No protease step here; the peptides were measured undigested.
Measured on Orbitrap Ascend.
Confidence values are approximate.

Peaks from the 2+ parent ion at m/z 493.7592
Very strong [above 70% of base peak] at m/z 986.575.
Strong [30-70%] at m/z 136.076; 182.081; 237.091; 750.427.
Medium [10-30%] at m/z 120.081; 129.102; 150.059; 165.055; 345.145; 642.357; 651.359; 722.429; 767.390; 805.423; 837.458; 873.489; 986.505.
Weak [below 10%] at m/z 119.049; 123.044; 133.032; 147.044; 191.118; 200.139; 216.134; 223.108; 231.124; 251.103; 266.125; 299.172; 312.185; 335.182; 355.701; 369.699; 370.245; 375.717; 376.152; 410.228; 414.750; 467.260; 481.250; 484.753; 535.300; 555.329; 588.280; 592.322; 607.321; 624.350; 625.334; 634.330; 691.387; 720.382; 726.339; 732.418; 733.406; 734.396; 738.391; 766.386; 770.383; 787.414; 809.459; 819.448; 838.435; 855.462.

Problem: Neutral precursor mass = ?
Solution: M = (m/z − 1.00728) × 2 = 985.504 Da.

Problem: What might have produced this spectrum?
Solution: SKHQGLVSM - near certain

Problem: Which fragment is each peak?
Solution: 237.091 is y2, 750.427 is b7, 986.505 is p, 837.458 is b8, 722.429 is a7, 150.059 is y1, 651.359 is b6, 375.717 is b7++, 809.459 is a8, 484.753 is p-H2O++, 299.172 is int(QGL), 819.448 is b8-H2O, 216.134 is b2, 733.406 is b7-NH3, 634.330 is y6, 732.418 is b7-H2O, 335.182 is b3-H2O, 410.228 is b8-H2O++, 481.250 is b4
Likely co-fragmented peptide: AKVANASYY/2 at m/z 493.75, with 182.081 is y1, 200.139 is b2, 345.145 is y2, 370.245 is b4, 555.329 is b6, 642.357 is b7, 805.423 is b8